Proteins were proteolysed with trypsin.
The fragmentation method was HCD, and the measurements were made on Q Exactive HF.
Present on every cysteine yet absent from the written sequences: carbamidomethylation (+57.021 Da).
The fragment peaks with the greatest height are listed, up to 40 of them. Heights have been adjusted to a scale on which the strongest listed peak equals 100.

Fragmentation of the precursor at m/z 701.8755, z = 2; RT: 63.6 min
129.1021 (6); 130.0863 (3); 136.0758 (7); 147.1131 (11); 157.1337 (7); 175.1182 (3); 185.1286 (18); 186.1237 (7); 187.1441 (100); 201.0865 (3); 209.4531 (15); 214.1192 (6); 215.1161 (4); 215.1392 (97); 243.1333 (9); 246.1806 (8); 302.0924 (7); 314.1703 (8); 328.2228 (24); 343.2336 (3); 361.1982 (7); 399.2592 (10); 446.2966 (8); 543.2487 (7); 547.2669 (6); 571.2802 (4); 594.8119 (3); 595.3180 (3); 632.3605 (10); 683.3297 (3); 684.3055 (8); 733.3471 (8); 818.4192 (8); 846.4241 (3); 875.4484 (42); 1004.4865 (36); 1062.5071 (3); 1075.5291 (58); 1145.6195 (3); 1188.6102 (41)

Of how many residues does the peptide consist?
14 residues in total.

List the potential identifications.
1. TIIAEGDAGESIVK 99%

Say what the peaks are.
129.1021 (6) [y1-H2O]; 130.0863 (3) [y1-NH3]; 136.0758 (7) [none]; 147.1131 (11) [y1]; 157.1337 (7) [int. IA-CO]; 175.1182 (3) [none]; 185.1286 (18) [int. IA]; 186.1237 (7) [none]; 187.1441 (100) [a2]; 201.0865 (3) [int. AE]; 209.4531 (15) [none]; 214.1192 (6) [none]; 215.1161 (4) [none]; 215.1392 (97) [b2]; 243.1333 (9) [none]; 246.1806 (8) [y2]; 302.0924 (7) [none]; 314.1703 (8) [int. IAE]; 328.2228 (24) [b3]; 343.2336 (3) [none]; 361.1982 (7) [none]; 399.2592 (10) [b4]; 446.2966 (8) [y4]; 543.2487 (7) [none]; 547.2669 (6) [none]; 571.2802 (4) [none]; 594.8119 (3) [y12^2+]; 595.3180 (3) [y12^2+ iso1]; 632.3605 (10) [y6]; 683.3297 (3) [none]; 684.3055 (8) [none]; 733.3471 (8) [none]; 818.4192 (8) [y8]; 846.4241 (3) [none]; 875.4484 (42) [y9]; 1004.4865 (36) [y10]; 1062.5071 (3) [none]; 1075.5291 (58) [y11]; 1145.6195 (3) [none]; 1188.6102 (41) [y12]